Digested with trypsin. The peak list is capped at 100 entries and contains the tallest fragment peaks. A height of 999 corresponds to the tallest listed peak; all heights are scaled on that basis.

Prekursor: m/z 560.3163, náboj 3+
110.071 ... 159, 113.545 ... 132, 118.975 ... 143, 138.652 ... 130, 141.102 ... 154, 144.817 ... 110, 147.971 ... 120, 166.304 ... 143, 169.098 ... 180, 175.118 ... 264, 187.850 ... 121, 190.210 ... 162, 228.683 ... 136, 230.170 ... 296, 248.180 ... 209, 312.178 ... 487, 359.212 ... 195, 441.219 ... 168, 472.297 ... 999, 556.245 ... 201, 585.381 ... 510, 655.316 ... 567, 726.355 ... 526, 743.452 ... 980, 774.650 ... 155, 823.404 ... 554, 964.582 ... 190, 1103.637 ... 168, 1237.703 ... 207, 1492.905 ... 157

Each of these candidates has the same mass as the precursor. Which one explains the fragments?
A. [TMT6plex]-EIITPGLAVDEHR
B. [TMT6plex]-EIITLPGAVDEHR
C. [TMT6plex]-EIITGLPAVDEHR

Final answer: C, [TMT6plex]-EIITGLPAVDEHR.

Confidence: firm, 99%
Assigned peaks:
110.071,imm H
141.102,int PA-CO
169.098,int PA
175.118,y1
230.170,cleaved tag
312.178,y2
359.212,b1
441.219,y3
472.297,b2
556.245,y4
585.381,b3
655.316,y5
726.355,y6
743.452,b5
823.404,y7